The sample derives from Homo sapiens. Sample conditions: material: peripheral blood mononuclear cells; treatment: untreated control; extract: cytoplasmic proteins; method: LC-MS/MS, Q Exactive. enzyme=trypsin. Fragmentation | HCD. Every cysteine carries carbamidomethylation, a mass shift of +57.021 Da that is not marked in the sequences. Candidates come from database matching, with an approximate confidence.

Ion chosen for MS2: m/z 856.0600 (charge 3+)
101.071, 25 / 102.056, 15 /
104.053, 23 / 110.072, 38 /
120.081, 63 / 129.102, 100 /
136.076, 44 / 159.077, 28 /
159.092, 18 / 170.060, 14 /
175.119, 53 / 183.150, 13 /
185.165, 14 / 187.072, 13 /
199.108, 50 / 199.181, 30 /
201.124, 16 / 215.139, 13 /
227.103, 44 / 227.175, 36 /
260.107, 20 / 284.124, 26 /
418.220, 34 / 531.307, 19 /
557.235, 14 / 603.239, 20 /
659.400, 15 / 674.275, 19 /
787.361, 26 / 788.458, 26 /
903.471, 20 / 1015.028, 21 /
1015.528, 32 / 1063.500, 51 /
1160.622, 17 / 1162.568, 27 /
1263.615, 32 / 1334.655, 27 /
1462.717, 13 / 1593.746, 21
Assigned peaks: 175.119 y1+; 418.220 y3+; 531.307 y4+; 659.400 y5+; 903.471 y7+; 1063.500 y8+; 1162.568 y9+; 1263.615 y10+; 1334.655 y11+; 1462.717 y12+; 1593.746 y13+; 187.072 b2+; 284.124 b3+; 674.275 b7+; 159.077 a2+; 199.108 int(PE-CO); 201.124 int(TV); 227.103 int(PE); 260.107 int(MQ); 603.239 int(PEGGFD); 101.071 immonium Q; 102.056 immonium E; 104.053 immonium M; 120.081 immonium F; 159.092 immonium W
Proposed peptide: DAPEGGFDAIMQATVCDEKIGWR, probability 99%
PTMs: only the fixed ones | Precursor error: -1.8 ppm | Cleavages seen: 14 of 22 | From protein: Integrin beta-3 (ITGB3, P05106) | Species: Homo sapiens | Neutral mass: 2565.158 Da